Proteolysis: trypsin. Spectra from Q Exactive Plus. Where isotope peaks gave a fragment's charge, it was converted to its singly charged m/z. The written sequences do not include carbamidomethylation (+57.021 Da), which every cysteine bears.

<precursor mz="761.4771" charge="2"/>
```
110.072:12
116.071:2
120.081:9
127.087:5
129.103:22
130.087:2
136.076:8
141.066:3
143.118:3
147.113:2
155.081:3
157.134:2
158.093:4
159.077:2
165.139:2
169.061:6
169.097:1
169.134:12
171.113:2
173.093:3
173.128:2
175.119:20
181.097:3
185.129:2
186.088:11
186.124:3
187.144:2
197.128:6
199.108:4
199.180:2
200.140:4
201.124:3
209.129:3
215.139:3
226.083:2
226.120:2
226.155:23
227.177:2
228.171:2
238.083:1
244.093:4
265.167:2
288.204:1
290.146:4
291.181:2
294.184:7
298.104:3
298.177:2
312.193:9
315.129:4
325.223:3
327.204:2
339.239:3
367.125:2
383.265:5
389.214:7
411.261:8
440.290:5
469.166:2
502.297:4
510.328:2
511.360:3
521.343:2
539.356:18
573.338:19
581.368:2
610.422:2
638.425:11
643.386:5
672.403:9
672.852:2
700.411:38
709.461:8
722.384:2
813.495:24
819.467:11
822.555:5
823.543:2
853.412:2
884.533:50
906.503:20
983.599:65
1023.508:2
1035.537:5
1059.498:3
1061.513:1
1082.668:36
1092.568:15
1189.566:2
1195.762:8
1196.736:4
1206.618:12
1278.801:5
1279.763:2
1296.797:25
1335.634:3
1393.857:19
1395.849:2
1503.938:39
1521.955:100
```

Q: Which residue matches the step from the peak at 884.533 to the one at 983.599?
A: The step is 99.066; valine (V) has residue mass 99.068 and matches it.

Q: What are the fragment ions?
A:
m/z 175.119: y1 +R
m/z 288.204: y2 +L
m/z 643.386: y6
m/z 700.411: y7 +G
m/z 813.495: y8 +L
m/z 884.533: y9 +A
m/z 983.599: y10 +V
m/z 1082.668: y11 +V
m/z 1195.762: y12 +L
m/z 1296.797: y13 +T
m/z 1393.857: y14 +P
m/z 226.155: b2 +KP
m/z 327.204: b3 +T
m/z 440.290: b4 +L
m/z 539.356: b5 +V
m/z 638.425: b6 +V
m/z 709.461: b7 +A
m/z 822.555: b8 +L
m/z 158.093: y1-17
m/z 1278.801: y13-18
m/z 1279.763: y13-17
m/z 209.129: b2-17
m/z 521.343: b5-18
m/z 511.360: a5
m/z 1521.955: precursor
m/z 143.118: int(VA-28)
m/z 157.134: int(AL-28)
m/z 171.113: int(VA)
m/z 181.097: int(PT-18)
m/z 185.129: int(AL)
m/z 186.088: int(NA)
m/z 187.144: int(TL-28)
m/z 197.128: int(TL-18)
m/z 199.108: int(PT)
m/z 199.180: int(LL-28)
m/z 215.139: int(TL)
m/z 227.177: int(LL)
m/z 294.184: int(PTL-18)
m/z 312.193: int(PTL)
m/z 383.265: int(LVVA)
m/z 411.261: int(PTLV)
m/z 510.328: int(PTLVV)
m/z 581.368: int(PTLVVA)

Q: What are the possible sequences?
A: KPTLVVALGGNALLR
Chance of being right: 99%

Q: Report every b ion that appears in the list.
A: b2, b3, b4, b5, b6, b7 and b8.

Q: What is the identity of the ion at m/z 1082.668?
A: mz=1082.668; ion=y11; description=the last 11 residues (VVALGGNALLR), charge 1+